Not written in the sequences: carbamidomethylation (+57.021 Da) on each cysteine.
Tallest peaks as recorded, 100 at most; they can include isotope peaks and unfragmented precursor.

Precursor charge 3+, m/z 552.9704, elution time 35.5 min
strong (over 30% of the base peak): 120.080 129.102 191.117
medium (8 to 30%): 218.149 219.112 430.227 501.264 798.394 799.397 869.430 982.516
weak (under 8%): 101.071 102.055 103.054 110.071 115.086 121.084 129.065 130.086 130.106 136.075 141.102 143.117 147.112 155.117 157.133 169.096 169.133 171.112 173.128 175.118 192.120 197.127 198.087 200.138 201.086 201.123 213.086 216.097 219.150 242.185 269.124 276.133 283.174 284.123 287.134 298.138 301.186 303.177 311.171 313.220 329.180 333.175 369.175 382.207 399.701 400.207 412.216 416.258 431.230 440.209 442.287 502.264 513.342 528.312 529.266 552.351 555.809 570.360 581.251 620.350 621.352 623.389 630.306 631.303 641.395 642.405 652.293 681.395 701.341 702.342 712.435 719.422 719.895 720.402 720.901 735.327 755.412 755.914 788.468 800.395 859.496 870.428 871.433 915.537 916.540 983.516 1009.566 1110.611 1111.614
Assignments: y_1 (147.112), y_2 (218.149), y_3 (333.175), y_4 (430.227), y_5 (501.264), y_6 (630.306), y_7 (701.341), y_8 (798.394), y_8^2+ (399.701), y_9 (869.430), y_10 (982.516), y_11 (1110.611), y_11^2+ (555.809), y_15^2+ (719.895), y_16^2+ (755.412), b_2 (219.112), b_3 (276.133), b_8 (788.468), b_9 (859.496), y_1-H2O (129.102), y_1-NH3 (130.086), y_2-H2O (200.138), y_2-NH3 (201.123), y_4-H2O (412.216), a_2 (191.117), int AG-CO (101.071), int AG (129.065), int AP-CO (141.102), int AP (169.096), int GAS-H2O (198.087), int AE (201.086), int PD (213.086), int GAS (216.097), int IK (242.185), int APD (284.123), int AGAS (287.134), int PAE (298.138), int KIA (313.220), int GASI (329.180), int APAE (369.175), int PAEAPD (581.251), Imm-E (102.055), Imm-F (120.080), Imm-F iso1 (121.084), y_1-H2O iso1 (130.106), a_2 iso1 (192.120), y_2 iso1 (219.150), y_8^2+ iso1 (400.207), y_4 iso1 (431.230), y_5 iso1 (502.264), y_6 iso1 (631.303), y_7 iso1 (702.342), y_15^2+ iso1 (720.402), y_15^2+ iso2 (720.901), y_16^2+ iso1 (755.914), y_8 iso1 (799.397), y_8 iso2 (800.395), y_9 iso1 (870.428), y_9 iso2 (871.433), y_10 iso1 (983.516), y_11 iso1 (1111.614)
Putative peptide: FAGASIKIAPAEAPDAK (confidence 0.99)
Mods: none
Elemental formula: C75H121N19O23
Backbone bonds with an ion: 14 of 16
Species: Homo sapiens
Order taken from the database: A4-I6

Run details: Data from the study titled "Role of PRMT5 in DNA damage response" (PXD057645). The origin of the sample is Homo sapiens. The study examines PRMT5, a symmetric arginine dimethyltransferase, and its interacting nuclear and mitochondrial proteins in human cells, and evaluates arginine methylation of these partners. The sample was digested using trypsin. Setup: Orbitrap Exploris 240, HCD.